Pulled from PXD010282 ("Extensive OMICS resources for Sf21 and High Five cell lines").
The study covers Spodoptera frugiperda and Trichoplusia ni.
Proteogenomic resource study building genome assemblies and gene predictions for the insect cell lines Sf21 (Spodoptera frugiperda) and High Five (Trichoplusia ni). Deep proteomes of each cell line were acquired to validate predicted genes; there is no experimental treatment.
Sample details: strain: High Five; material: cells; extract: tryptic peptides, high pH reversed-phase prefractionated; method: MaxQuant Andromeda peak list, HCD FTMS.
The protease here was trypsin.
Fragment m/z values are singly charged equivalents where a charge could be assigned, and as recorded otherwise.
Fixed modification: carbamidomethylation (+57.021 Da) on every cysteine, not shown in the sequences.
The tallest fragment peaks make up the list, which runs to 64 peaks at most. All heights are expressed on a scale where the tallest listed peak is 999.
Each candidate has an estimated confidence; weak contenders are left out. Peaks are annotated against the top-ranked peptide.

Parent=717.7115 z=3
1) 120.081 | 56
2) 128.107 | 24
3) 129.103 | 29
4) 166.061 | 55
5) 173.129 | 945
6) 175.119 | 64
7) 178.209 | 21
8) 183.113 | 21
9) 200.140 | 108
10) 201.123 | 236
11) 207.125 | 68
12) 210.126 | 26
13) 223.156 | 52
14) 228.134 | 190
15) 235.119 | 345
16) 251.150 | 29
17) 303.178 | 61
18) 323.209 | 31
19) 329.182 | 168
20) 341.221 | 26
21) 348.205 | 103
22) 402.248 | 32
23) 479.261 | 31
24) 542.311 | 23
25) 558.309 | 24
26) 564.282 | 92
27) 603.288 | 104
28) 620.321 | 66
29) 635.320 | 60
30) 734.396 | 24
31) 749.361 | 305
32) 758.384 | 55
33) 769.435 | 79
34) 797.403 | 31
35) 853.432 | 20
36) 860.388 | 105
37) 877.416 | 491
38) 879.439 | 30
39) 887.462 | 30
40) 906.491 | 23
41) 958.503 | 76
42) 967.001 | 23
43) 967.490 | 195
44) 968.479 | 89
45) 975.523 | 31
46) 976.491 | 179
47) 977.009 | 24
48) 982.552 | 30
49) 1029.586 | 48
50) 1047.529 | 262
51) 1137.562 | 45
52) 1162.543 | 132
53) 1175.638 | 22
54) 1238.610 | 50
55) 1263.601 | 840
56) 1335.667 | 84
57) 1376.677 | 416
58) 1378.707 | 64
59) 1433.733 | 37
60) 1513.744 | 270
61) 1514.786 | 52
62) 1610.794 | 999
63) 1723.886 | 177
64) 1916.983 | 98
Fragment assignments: a2 at 173.129, y1 at 175.119, b2-H2O at 183.113, int. VQ-CO at 200.140, b2 at 201.123, int. PH-CO at 207.125, int. HI-CO at 223.156, int. VQ at 228.134, int. PH at 235.119, int. HI at 251.150, y2 at 303.178, b3 at 329.182, int. QVI at 341.221, int. IPH at 348.205, y3 at 402.248, int. PHITD at 564.282, y4-NH3 at 603.288, y4 at 620.321, int. PHITDA at 635.320, y5 at 749.361, y14-H2O 2+ at 853.432, y6-NH3 at 860.388, y6 at 877.416, y16-H2O 2+ at 967.001, y16-NH3 2+ at 967.490, y7 at 976.491, y8 at 1047.529, y9 at 1162.543, b11 at 1175.638, y10 at 1263.601, y11 at 1376.677, y12 at 1513.744, b14-NH3 at 1514.786, y13 at 1610.794, y14 at 1723.886
Interpretation: TVQVIPHITDAVQEW(diox)VQR [90%]
PTMs: dioxidation on W15
Calculated monoisotopic mass: 2150.1120 Da
Explained intensity: 85%
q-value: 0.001
Precursor neutral mass: 2150.113 Da
Residues whose order the peaks leave open: T1-V2